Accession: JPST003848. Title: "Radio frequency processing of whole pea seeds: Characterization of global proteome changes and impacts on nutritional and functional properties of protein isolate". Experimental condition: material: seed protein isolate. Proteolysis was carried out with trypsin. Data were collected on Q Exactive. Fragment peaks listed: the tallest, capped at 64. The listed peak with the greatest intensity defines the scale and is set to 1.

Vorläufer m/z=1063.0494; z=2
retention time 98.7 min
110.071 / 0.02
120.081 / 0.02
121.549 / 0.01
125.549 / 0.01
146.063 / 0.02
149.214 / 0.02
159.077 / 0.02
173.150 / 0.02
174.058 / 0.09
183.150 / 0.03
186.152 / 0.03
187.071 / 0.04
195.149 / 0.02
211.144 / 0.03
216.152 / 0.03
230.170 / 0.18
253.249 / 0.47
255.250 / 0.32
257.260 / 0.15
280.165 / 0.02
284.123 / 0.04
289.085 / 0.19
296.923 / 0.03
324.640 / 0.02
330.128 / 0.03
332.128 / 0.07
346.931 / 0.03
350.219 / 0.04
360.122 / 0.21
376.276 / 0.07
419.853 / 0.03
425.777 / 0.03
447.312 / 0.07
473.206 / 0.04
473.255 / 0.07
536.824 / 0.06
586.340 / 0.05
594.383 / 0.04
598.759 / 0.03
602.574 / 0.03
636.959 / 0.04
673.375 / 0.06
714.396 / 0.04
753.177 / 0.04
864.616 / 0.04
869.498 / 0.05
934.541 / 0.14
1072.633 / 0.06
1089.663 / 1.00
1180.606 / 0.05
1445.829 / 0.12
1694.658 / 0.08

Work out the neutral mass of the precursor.
Using (m/z − 1.00728) × 2, the mass is 2124.084 Da.

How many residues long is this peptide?
A total of 16 residues.

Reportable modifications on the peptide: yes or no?
Yes, it has acetylation on the N-terminus and a TMT 6/10/11-plex tag on K16.

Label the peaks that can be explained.
y1 +K[TMT6plex] at 376.276; y2 +A at 447.312; y3 +F at 594.383; y7 at 1089.663; b1 +[Acetyl]-M at 174.058; b2 +D at 289.085; b3 +A at 360.122; b4 +I at 473.206; y7-NH3 at 1072.633; a1 at 146.063; a3 at 332.128; internal DA-CO at 159.077; internal PL-CO at 183.150; internal DA at 187.071; internal PL at 211.144; internal PLREFA at 714.396; imm F at 120.081; tag ion at 230.170

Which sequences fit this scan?
* [Acetyl]-MDAIDSVFDPLREFAK[TMT6plex]: 99%

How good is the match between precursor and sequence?
m/z (calc) = 1063.0455; error = +3.7 ppm.

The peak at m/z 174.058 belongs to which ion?
m/z 174.058 corresponds to b1, i.e. the first residue (M), charge 1+.

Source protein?
Protein transport protein Sec61 subunit gamma (KIW84_040530, A0A9D5AIP6, Pisum sativum), residues 1 to 16.